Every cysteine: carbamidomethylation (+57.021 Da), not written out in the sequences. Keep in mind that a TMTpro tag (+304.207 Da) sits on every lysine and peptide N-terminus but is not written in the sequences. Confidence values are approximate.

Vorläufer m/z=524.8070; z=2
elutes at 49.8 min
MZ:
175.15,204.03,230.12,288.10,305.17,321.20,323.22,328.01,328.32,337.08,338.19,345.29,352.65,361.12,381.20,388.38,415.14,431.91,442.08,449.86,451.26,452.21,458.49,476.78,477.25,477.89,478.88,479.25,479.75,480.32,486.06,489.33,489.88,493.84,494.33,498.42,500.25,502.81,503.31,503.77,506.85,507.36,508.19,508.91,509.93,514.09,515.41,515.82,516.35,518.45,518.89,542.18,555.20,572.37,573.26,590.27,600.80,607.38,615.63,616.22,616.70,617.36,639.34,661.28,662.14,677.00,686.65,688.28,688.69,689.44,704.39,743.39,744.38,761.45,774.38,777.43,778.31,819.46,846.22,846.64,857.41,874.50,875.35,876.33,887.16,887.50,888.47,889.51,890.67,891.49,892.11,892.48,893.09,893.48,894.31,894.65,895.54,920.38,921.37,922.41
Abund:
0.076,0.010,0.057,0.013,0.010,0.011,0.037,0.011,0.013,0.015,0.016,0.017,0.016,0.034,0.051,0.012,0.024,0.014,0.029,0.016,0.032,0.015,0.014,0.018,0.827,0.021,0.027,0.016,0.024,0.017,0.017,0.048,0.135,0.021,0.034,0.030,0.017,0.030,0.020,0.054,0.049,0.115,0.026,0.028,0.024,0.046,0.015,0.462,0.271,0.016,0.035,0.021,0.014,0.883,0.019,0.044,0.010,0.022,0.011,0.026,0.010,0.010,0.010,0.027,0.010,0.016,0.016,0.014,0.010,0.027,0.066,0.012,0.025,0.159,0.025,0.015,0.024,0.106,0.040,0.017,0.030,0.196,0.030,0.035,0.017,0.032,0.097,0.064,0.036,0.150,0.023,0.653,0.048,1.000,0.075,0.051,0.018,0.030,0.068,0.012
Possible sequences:
#1 GDLNGLR (prob. 0.98)
Modifications: only the fixed ones; Molecular formula: C38[13C]7H78N12[15N]2O14; Calculated monoisotopic mass: 1047.5997 Da; Precursor mass error: -0.3 ppm; Matched intensity: 38%; Bond coverage: 5 of 6; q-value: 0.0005; Source protein: MucB/RseB N-terminal domain-containing protein (KY5_4729, A0A291QE18); Precursor neutral mass: 1047.599 Da; Stretches of unproven order: G1-D2
Labelled peaks:
- 175.15: y1+
- 477.25: b2+
- 515.82: precursor-H2O++
- 572.37: y5+
- 573.26: y5+ iso1
- 590.27: b3+
- 704.39: b4+
- 744.38: b5-NH3+
- 761.45: b5+
- 857.41: b6-NH3+
- 874.50: b6+
- 875.35: b6+ iso1

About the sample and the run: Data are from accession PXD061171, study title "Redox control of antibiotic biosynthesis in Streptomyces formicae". Organism(s): Streptomyces formicae. Conditions of this sample: material: whole-cell biomass; medium: SFM agar; time: 5 days growth. Digestion was done with trypsin. Measured on Orbitrap Eclipse (CID). Fragments were measured at unit resolution, so match them within 0.5 m/z.